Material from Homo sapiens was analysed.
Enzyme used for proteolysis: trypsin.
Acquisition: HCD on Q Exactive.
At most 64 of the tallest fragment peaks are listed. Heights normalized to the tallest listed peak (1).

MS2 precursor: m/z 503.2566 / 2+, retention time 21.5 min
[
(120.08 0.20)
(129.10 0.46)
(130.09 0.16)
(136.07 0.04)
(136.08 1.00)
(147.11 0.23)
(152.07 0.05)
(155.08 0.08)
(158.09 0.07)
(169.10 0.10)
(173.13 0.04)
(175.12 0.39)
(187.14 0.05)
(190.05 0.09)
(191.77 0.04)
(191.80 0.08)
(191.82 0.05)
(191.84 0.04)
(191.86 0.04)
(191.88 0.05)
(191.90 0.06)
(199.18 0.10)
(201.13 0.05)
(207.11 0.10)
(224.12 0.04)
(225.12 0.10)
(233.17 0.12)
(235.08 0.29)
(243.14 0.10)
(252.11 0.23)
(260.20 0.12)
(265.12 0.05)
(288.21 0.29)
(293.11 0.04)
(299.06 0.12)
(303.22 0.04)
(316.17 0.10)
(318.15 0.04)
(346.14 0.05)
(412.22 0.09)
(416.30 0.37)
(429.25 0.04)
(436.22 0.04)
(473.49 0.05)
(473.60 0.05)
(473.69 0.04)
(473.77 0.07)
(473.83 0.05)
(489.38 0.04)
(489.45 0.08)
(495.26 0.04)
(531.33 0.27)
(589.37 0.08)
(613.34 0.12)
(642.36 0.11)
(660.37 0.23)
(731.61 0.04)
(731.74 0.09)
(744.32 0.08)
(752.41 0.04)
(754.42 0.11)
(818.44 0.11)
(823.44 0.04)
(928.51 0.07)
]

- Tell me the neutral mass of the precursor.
  1004.499 Da, calculated as (m/z − 1.00728) × 2.

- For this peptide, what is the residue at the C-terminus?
  Lysine (K)

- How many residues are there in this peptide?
  A total of 8 residues.

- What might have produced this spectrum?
    [-17.0265]-QAYEDLRK 0.99

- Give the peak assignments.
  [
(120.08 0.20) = none
(129.10 0.46) = y1-H2O
(130.09 0.16) = y1-NH3
(136.07 0.04) = none
(136.08 1.00) = Y immonium
(147.11 0.23) = y1
(152.07 0.05) = none
(155.08 0.08) = a2
(158.09 0.07) = none
(169.10 0.10) = none
(173.13 0.04) = none
(175.12 0.39) = none
(187.14 0.05) = none
(190.05 0.09) = none
(191.77 0.04) = none
(191.80 0.08) = none
(191.82 0.05) = none
(191.84 0.04) = none
(191.86 0.04) = none
(191.88 0.05) = none
(191.90 0.06) = none
(199.18 0.10) = none
(201.13 0.05) = none
(207.11 0.10) = none
(224.12 0.04) = none
(225.12 0.10) = none
(233.17 0.12) = none
(235.08 0.29) = none
(243.14 0.10) = none
(252.11 0.23) = none
(260.20 0.12) = none
(265.12 0.05) = none
(288.21 0.29) = none
(293.11 0.04) = none
(299.06 0.12) = none
(303.22 0.04) = y2
(316.17 0.10) = none
(318.15 0.04) = a3
(346.14 0.05) = b3
(412.22 0.09) = y6++
(416.30 0.37) = y3
(429.25 0.04) = none
(436.22 0.04) = none
(473.49 0.05) = none
(473.60 0.05) = none
(473.69 0.04) = none
(473.77 0.07) = none
(473.83 0.05) = none
(489.38 0.04) = none
(489.45 0.08) = none
(495.26 0.04) = none
(531.33 0.27) = y4
(589.37 0.08) = none
(613.34 0.12) = none
(642.36 0.11) = y5-H2O
(660.37 0.23) = y5
(731.61 0.04) = none
(731.74 0.09) = none
(744.32 0.08) = none
(752.41 0.04) = none
(754.42 0.11) = none
(818.44 0.11) = none
(823.44 0.04) = y6
(928.51 0.07) = none
]

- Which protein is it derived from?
  Structural maintenance of chromosomes protein 4 (SMC4, Q9NTJ3), residues 1122 to 1129.